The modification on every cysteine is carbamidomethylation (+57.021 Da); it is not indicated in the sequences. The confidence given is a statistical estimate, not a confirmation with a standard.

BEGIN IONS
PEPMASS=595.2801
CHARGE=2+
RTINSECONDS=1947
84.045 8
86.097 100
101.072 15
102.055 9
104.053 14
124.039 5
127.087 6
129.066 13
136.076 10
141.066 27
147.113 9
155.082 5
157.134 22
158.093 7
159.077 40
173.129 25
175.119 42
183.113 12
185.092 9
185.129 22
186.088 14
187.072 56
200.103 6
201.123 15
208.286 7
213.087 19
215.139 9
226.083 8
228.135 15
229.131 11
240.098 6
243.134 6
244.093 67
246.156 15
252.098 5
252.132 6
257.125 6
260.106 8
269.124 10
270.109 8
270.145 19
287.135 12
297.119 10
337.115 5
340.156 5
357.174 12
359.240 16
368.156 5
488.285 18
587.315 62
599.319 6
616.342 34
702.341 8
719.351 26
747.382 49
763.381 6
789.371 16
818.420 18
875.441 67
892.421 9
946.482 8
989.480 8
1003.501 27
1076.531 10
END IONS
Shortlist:
1. GEGAGAMQELAR | 99%
Molecular formula: C47H80N16O18S; Monoisotopic mass: 1188.5557 Da; Intensity explained: 65%; Bonds covered: 10 of 11; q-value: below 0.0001; Order not shown by the fragments: G1-E2
Annotated peaks: 175.119 y1, 246.156 y2, 359.240 y3, 488.285 y4, 616.342 y5, 747.382 y6, 818.420 y7, 875.441 y8, 946.482 y9, 1003.501 y10, 187.072 b2, 244.093 b3, 158.093 y1-17, 229.131 y2-17, 599.319 y5-17, 226.083 b3-18, 297.119 b4-18, 159.077 a2, 129.066 internal GA, 157.134 internal LA-28, 185.129 internal LA, 186.088 internal GAG, 200.103 internal AGA, 215.139 internal EL-28, 243.134 internal EL, 257.125 internal GAGA, 260.106 internal MQ, 84.045 immonium E-18, 86.097 immonium L/I, 101.072 immonium Q, 102.055 immonium E, 104.053 immonium M

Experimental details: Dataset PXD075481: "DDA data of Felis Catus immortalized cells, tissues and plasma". Material from Felis catus was analysed. The sample: material: brain tissue; health: healthy. Digested with trypsin. Which instrument and fragmentation? Q Exactive HF and HCD.